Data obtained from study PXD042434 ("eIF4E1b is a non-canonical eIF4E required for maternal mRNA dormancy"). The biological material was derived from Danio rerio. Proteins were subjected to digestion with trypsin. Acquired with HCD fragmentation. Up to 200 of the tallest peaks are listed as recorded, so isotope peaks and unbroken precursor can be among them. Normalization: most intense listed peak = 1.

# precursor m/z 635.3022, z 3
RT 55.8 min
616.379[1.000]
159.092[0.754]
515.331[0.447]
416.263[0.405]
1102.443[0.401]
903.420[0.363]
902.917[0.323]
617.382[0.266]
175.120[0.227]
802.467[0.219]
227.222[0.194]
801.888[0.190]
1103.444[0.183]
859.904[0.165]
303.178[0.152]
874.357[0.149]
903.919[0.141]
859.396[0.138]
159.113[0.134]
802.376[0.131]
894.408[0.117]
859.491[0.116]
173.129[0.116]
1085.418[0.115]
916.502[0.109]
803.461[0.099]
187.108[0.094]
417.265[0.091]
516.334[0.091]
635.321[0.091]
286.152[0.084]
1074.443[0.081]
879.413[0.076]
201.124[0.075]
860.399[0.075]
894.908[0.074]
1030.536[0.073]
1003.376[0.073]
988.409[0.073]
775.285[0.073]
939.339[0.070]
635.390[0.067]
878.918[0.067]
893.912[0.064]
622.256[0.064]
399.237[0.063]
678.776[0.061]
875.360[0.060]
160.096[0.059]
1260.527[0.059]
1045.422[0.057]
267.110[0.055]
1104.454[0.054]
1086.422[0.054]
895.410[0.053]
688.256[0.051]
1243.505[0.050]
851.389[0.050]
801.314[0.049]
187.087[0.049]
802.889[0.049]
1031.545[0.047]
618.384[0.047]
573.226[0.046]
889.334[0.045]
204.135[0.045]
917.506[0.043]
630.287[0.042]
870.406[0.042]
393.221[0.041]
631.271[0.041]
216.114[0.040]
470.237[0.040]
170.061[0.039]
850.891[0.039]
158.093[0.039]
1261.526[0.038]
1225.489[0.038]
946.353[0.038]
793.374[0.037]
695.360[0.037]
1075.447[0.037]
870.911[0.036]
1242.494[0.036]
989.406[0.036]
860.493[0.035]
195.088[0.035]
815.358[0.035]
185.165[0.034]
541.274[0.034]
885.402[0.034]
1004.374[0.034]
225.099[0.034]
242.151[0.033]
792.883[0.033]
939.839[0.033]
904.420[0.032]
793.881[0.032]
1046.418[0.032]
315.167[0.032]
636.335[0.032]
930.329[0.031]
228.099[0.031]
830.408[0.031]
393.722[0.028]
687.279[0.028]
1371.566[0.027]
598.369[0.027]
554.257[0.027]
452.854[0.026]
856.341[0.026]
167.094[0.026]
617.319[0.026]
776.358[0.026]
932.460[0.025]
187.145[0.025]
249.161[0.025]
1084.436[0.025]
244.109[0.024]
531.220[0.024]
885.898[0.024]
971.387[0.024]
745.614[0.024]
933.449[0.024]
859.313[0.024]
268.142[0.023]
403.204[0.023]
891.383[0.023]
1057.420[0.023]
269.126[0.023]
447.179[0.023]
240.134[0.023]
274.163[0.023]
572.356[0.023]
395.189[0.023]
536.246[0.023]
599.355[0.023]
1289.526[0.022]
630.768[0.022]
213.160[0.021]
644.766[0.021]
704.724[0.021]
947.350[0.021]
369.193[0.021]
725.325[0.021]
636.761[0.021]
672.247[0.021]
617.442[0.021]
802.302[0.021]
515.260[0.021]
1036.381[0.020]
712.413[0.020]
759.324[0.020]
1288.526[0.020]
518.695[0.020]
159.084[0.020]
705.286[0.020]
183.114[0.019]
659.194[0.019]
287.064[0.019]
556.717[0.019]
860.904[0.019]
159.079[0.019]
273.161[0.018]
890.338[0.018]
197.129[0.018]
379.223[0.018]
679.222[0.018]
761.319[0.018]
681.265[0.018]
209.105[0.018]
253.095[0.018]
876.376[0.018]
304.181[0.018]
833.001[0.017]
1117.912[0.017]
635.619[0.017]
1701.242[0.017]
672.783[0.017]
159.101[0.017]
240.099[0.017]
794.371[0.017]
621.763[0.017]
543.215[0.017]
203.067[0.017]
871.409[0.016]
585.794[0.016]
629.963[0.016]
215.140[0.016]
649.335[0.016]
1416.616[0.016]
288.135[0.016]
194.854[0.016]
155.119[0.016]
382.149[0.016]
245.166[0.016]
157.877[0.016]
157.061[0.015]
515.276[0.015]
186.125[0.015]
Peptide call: VSDGRDEDNGGWTVIQR
Reliability: 0.99
Other contenders: none in contention
Formula: C78H122N26O30
Error: +1.4 ppm
Matched intensity: 67%
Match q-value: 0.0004
Source protein: Microfibril-associated glycoprotein 4-like (mfap4.14, A0A2R8RUH9)
Neutral mass: 1902.885 Da
Residues whose order the peaks leave open: G4-R5
Peak annotations:
158.093  y1-NH3
159.092  W immonium
159.113  a2
160.096  W immonium iso1
173.129  int. TV-CO
175.120  y1
183.114  int. TV-H2O
185.165  int. VI-CO
187.108  b2
201.124  int. TV
203.067  int. SD
213.160  int. VI
216.114  int. GW-CO
242.151  int. IQ
244.109  int. GW
286.152  y2-NH3
288.135  int. WT
303.178  y2
304.181  y2 iso1
393.221  y6-NH3++
393.722  y6-NH3++ iso1
399.237  y3-NH3
416.263  y3
417.265  y3 iso1
515.260  b5
515.331  y4
516.334  y4 iso1
543.215  b11-NH3++
598.369  y5-H2O
599.355  y5-NH3
616.379  y5
617.382  y5 iso1
618.384  y5 iso2
630.287  b6
644.766  b12++
759.324  b7
792.883  y14-H2O++
793.374  y14-NH3++
793.881  y14-NH3++ iso1
801.888  y14++
850.891  y15-NH3++
851.389  y15-NH3++ iso1
856.341  b8-H2O
859.396  y15++
859.904  y15++ iso1
860.399  y15++ iso2
860.904  y15++ iso3
874.357  b8
875.360  b8 iso1
893.912  y16-H2O++
894.408  y16-NH3++
894.908  y16-NH3++ iso1
895.410  y16-NH3++ iso2
902.917  y16++
903.420  y16++ iso1
903.919  y16++ iso2
904.420  y16++ iso3
916.502  y8
917.506  y8 iso1
988.409  b9
989.406  b9 iso1
1030.536  y9
1031.545  y9 iso1
1045.422  b10
1046.418  b10 iso1
1074.443  a11
1075.447  a11 iso1
1084.436  b11-H2O
1085.418  b11-NH3
1086.422  b11-NH3 iso1
1102.443  b11
1103.444  b11 iso1
1104.454  b11 iso2
1260.527  a12
1261.526  a12 iso1
1288.526  b12
1289.526  b12 iso1
1371.566  b13-H2O